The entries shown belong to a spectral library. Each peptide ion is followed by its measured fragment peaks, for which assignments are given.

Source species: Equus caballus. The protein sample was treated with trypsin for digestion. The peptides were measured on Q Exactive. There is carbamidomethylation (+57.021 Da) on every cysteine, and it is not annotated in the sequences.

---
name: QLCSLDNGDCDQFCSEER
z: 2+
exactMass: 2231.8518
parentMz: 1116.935
mzs: [133.043, 138.055, 175.119, 196.144, 197.128, 214.155, 242.150, 304.161, 363.166, 385.153, 520.234, 680.264, 955.391, 1230.443, 1237.585, 1402.496, 1516.540]
intensities: [100, 68, 54, 42, 45, 73, 45, 53, 42, 25, 48, 63, 44, 42, 47, 45, 56]
label: ["imm(C(cam))", null, "y1", null, null, "a2", "b2", "y2", null, "b3-NH3", "y4", "y5", "y7", "y9", null, "y11", "y12"]
Confidence: secure

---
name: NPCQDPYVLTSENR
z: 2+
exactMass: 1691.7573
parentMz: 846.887
mzs: [133.043, 136.076, 212.102, 289.162, 355.106, 372.133, 404.124, 501.176, 606.285, 719.366, 818.435, 1078.552, 1193.573, 1321.642]
intensities: [18, 13, 6, 11, 12, 7, 10, 16, 16, 30, 11, 100, 18, 9]
label: ["imm(C(cam))", "imm(Y)", "b2", "y2", "b3-NH3", "b3", "internal CQD", "internal PCQD", "y5", "y6", "y7", "y9", "y10", "y11"]
Confidence: secure

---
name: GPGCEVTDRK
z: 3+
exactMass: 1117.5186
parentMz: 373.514
mzs: [101.071, 102.055, 127.050, 127.087, 129.102, 136.076, 147.113, 152.111, 155.082, 175.119, 183.113, 190.064, 201.033, 201.123, 218.059, 256.093, 270.974, 285.010, 286.009, 287.006, 290.081, 290.146, 301.058, 303.020, 303.214, 305.017, 315.112, 347.102, 355.070, 357.067, 391.193, 418.240, 444.155, 482.729, 519.289, 529.310, 618.357, 692.373, 729.391, 747.399]
intensities: [11, 12, 12, 48, 31, 13, 8, 5, 15, 13, 7, 7, 8, 5, 15, 7, 10, 41, 26, 100, 6, 7, 6, 10, 18, 20, 7, 7, 25, 68, 18, 12, 8, 8, 42, 6, 15, 8, 5, 14]
label: [null, "imm(E)", null, "a2", "y1-H2O", null, "y1", "y2^2+", "b2", null, null, null, null, null, null, null, null, null, null, null, null, null, null, null, "y2", null, "internal PGC", "internal GCE", null, null, null, "y3", "internal PGCE", "y8^2+", "y4", null, "y5", null, "y6-H2O", "y6"]
Confidence: secure

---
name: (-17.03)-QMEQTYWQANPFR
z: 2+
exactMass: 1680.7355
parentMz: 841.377
mzs: [101.071, 102.055, 120.081, 129.102, 136.076, 175.119, 240.097, 243.080, 244.165, 304.129, 341.145, 341.217, 419.240, 583.218, 604.321, 732.378, 918.458, 1081.518]
intensities: [18, 39, 37, 40, 44, 45, 19, 32, 19, 39, 18, 56, 77, 93, 39, 43, 100, 41]
label: ["imm(Q)", "imm(E)", "imm(F)", null, "imm(Y)", "y1", null, "b2", null, null, null, null, "y3", "b5-H2O", "y5", "y6", "y7", "y8"]
Confidence: secure

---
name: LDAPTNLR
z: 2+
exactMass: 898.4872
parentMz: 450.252
mzs: [116.071, 129.102, 141.102, 157.133, 158.092, 159.076, 169.097, 171.113, 175.119, 181.097, 183.113, 199.108, 200.139, 201.123, 216.098, 228.135, 229.118, 254.149, 271.176, 288.203, 295.139, 300.155, 300.677, 313.151, 385.219, 398.240, 402.246, 426.234, 486.265, 503.293, 513.277, 582.335, 583.317, 600.346, 653.373, 654.356, 671.383, 768.399, 769.391, 786.409]
intensities: [3, 3, 9, 8, 4, 4, 5, 5, 27, 3, 31, 4, 4, 54, 4, 3, 100, 5, 4, 6, 5, 5, 42, 8, 8, 3, 13, 4, 3, 47, 4, 5, 9, 91, 3, 4, 72, 6, 3, 40]
label: [null, null, "internal AP-CO", null, "y1-NH3", null, "internal AP", "internal PT-CO", "y1", "internal PT-H2O", null, "internal PT", "internal NL-CO", "a2", "internal TN", "internal NL", "b2", null, "y2-NH3", "y2", "internal PTN-H2O", "b3", "y5^2+", "internal PTN", "y3-NH3", null, "y3", "internal PTNL", "y4-NH3", "y4", null, "y5-H2O", "y5-NH3", "y5", "y6-H2O", "y6-NH3", "y6", "y7-H2O", null, "y7"]
Confidence: secure

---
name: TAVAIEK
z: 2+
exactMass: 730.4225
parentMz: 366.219
mzs: [101.071, 127.086, 129.102, 130.086, 136.076, 143.118, 145.097, 147.113, 157.134, 171.113, 173.092, 185.128, 240.134, 242.150, 243.133, 258.144, 276.155, 284.197, 389.240, 449.189, 460.276, 559.344]
intensities: [24, 7, 19, 16, 22, 16, 100, 23, 11, 17, 36, 7, 6, 9, 6, 30, 25, 6, 12, 6, 25, 20]
label: [null, null, "y1-H2O", "y1-NH3", null, "internal AV-CO", "a2", "y1", "internal AI-CO", "internal AV", "b2", "internal AI", null, "internal AVA", "internal IE", "y2-H2O", "y2", "internal VAI", "y3", null, "y4", "y5"]
Confidence: secure